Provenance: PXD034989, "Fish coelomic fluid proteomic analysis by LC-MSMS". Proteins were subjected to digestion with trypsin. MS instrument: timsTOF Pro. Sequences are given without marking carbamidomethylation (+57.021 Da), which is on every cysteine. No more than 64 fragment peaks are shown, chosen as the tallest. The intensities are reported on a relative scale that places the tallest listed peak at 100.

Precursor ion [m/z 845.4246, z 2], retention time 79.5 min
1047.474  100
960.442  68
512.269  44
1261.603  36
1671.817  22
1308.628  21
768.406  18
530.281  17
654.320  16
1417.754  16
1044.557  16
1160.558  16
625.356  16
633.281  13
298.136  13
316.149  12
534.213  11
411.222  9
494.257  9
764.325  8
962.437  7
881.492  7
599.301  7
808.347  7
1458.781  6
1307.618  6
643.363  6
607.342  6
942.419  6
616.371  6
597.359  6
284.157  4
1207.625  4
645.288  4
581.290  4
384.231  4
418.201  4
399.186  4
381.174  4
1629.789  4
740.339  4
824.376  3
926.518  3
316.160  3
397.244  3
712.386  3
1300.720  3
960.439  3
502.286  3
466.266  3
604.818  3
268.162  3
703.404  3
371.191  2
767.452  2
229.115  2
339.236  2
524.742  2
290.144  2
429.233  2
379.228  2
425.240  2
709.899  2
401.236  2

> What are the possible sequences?
DLSLTISPVMVEDDR
ID confidence: high

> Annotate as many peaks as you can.
229.115 (b2) | 284.157 (int(SPV)) | 290.144 (y2) | 298.136 (b3-H2O) | 316.149 (b3) | 397.244 (int(ISPV)) | 401.236 (a4) | 411.222 (b4-H2O) | 429.233 (b4) | 502.286 (a5) | 512.269 (b5-H2O) | 530.281 (b5) | 534.213 (y4) | 625.356 (b6-H2O) | 633.281 (y5) | 643.363 (b6) | 712.386 (b7-H2O) | 764.325 (y6) | 926.518 (b9) | 960.442 (y8) | 1047.474 (y9) | 1160.558 (y10) | 1261.603 (y11)

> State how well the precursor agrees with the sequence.
Compared with the calculated m/z (845.4218), the error amounts to +3.3 ppm.

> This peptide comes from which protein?
Ig-like domain-containing protein (A0A8C2JKT4, Cyprinus carpio), residues 98 to 112; the same sequence is also encoded elsewhere (other genes: 9).

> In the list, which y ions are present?
y2, y4, y5, y6, y8, y9, y10 and y11.